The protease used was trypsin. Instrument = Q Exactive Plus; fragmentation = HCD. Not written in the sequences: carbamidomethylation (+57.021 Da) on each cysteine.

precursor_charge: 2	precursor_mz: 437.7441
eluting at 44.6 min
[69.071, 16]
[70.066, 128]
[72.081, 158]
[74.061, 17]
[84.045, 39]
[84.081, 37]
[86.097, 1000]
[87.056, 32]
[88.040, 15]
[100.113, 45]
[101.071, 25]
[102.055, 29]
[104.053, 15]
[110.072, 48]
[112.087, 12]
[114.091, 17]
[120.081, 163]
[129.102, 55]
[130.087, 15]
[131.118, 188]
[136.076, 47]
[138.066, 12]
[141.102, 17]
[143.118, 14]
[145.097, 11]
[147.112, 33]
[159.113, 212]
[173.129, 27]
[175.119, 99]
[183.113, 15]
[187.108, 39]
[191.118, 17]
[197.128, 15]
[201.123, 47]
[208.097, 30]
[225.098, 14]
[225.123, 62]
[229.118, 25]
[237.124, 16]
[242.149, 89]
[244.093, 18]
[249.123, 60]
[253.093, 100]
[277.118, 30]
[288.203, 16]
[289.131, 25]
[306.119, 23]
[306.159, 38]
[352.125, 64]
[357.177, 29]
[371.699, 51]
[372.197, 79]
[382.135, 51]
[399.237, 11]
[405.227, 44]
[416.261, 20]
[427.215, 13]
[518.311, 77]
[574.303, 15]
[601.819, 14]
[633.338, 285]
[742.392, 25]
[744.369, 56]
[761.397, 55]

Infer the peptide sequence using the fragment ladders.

In neutral form, the 2+ precursor at m/z 437.7441 has a mass of 873.474 Da.

From the C-terminus, the y series, with water plus one proton (19.018) as its origin:
y1 175.119: +156.101 = R
y2 306.159: +131.040 = M
y3 405.227: +99.068 = V
y4 518.311: +113.084 = L/I
y5 633.338: +115.027 = D
y6 761.397: +128.059 = Q
Final y -> MH+: 113.08 = L/I

Reading from the N-terminal end, the b series starts at a proton (1.007):
b2 242.149: +241.142 = possibly L/I + Q (order not shown)
b3 357.177: +115.028 = D

The spectrum matches LQDLVMR, whose calculated mass is 873.474 Da. These steps cannot tell L from I.

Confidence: 0.99
Identified fragments: 86.097 (imm L/I), 633.338 (y_5+), 72.081 (imm V), 175.119 (y_1+), 242.149 (b_2+), 372.197 (y_6-H2O++), 518.311 (y_4+), 225.123 (b_2-NH3+), 744.369 (y_6-NH3+), 761.397 (y_6+), 201.123 (DL-CO internal), 405.227 (y_3+), 84.045 (imm Q-NH3), 306.159 (y_2+), 357.177 (b_3+), 289.131 (y_2-NH3+), 101.071 (imm Q), 229.118 (DL internal), 244.093 (QD internal), 104.053 (imm M), 88.040 (imm D), 112.087 (imm R-NH3)